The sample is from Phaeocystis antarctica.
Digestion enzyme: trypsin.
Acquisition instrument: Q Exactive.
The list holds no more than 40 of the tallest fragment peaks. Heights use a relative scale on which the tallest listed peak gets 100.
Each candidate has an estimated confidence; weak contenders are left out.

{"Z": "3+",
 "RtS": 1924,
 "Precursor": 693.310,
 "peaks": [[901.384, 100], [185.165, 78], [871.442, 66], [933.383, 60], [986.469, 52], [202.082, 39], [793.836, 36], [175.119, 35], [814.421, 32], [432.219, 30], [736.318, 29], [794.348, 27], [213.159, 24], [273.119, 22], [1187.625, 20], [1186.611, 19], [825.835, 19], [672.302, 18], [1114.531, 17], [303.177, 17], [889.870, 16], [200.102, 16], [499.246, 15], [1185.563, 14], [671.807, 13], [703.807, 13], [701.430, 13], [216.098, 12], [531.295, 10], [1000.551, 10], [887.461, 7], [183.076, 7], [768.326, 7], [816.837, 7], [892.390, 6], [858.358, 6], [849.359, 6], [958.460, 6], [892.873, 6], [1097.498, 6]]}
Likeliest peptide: VLSQDESEEGYRYEAM[Oxidation]R
Certainty: 90%
Close rivals: -
Formula: C86H132N24O34S
Bond coverage: 6 of 16
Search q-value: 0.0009
Taxon: Phaeocystis antarctica
What each peak is:
175.119 → y1
703.807 → y11^2
768.326 → y12^2
825.835 → y13^2
889.870 → y14^2
933.383 → y15^2
213.159 → b2
671.807 → y11-CH4SO^2
793.836 → y13-CH4SO^2
816.837 → y13-H2O^2
901.384 → y15-CH4SO^2
185.165 → a2
Probable co-eluting peptide: SNAQDGPWVEQR/2 at m/z 693.82, with b2 202.082, b3 273.119, y2 303.177, y3 432.219, y6 814.421, y7 871.442, y8 986.469, y9 1114.531, y10 1185.563